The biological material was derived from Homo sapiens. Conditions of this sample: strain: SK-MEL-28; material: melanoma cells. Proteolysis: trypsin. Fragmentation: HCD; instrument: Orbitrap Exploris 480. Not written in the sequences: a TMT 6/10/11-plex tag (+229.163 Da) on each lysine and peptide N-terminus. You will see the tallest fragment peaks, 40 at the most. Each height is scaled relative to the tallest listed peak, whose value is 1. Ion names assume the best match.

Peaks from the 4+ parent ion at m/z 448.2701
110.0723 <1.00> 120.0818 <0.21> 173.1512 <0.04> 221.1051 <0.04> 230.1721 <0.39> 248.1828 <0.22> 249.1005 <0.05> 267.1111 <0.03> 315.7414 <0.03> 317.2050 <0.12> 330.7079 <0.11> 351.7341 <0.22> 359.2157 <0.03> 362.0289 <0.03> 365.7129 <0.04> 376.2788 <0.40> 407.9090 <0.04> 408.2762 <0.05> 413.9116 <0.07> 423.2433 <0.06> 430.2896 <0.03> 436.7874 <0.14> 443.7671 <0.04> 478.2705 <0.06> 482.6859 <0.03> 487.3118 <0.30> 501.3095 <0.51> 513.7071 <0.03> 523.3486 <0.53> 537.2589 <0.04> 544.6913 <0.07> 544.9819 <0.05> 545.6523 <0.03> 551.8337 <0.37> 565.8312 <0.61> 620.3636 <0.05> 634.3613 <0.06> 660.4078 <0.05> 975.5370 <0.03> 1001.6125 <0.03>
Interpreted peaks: y1 376.2788, y2 523.3486, y3 660.4078, y3++ 330.7079, b2++ 351.7341, b3++ 408.2762, b4++ 436.7874, b5 1001.6125, b5++ 501.3095, b6++ 565.8312, b7++ 634.3613, b7+++ 423.2433, parent-H2O++++ 443.7671, EH-H2O internal 249.1005, EH internal 267.1111, imm H 110.0723, imm F 120.0818, cleaved tag 230.1721
Top hit: KDLGEEHFK [99%]
Mods: only the fixed ones
Formula: C73[13C]12H135N16[15N]3O22
Intensity explained: 72%
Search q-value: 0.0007
Order not shown by the fragments: K1-D2